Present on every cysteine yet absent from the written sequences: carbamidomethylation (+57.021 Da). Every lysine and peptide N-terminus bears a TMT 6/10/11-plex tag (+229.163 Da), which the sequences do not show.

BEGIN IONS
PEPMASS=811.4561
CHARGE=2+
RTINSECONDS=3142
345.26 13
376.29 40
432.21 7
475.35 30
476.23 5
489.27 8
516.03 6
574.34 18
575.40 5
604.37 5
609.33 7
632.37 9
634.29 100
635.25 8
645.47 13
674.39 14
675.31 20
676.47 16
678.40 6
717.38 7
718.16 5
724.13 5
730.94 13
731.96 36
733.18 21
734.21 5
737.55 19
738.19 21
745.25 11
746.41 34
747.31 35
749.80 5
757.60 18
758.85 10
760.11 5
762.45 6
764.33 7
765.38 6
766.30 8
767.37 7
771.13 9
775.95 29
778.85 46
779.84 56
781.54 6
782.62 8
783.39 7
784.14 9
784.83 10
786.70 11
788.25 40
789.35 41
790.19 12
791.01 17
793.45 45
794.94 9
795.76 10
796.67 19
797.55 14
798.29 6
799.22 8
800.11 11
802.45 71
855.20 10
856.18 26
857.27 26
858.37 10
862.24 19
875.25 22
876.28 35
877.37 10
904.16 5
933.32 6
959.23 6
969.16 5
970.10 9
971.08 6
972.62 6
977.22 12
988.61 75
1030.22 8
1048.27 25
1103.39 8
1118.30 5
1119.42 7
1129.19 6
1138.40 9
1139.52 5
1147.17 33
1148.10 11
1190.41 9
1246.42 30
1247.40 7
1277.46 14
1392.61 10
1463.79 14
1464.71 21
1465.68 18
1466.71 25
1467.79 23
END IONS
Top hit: DSSDIETAVVK, probability 0.99
Modified residues: only the fixed ones
Formula: C64[13C]8H122N14[15N]2O25
Precursor error: +0.0 ppm
Share of listed intensity explained: 38%
Backbone bonds with an ion: 10 of 10
Protein match: Histone-lysine N-methyltransferase, H3 lysine-36 specific (NSD1, Q96L73)
Species: Homo sapiens
Observed mass: 1620.898 Da
Residues whose order the peaks leave open: none
Marked peaks: 345.26: b1; 376.29: y1; 432.21: b2; 475.35: y2; 476.23: y2 13C; 574.34: y3; 575.40: y3 13C; 634.29: b4; 635.25: b4 13C; 645.47: y4; 746.41: y5; 747.31: b5; 802.45: p-H2O++; 875.25: y6; 876.28: b6; 877.37: b6 13C; 959.23: b7-H2O; 977.22: b7; 988.61: y7; 1048.27: b8; 1103.39: y8; 1119.42: a9; 1190.41: y9; 1246.42: b10; 1247.40: b10 13C; 1277.46: y10

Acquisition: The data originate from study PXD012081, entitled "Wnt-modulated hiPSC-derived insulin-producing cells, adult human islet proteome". This sample is of Homo sapiens origin. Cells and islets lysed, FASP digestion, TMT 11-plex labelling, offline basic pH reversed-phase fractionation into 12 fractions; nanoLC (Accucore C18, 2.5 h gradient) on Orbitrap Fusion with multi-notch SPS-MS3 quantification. Recorded for this sample: run type: fraction series; material: hiPSC-derived pancreatic endocrine cells and adult pancreatic islets (mixed in TMT pool); extract: basic pH reversed-phase peptide fraction. Proteins were cut into peptides with trypsin. Peptides were fragmented with CID and the spectra were recorded on Orbitrap Fusion. Fragment tolerance: 0.5 m/z.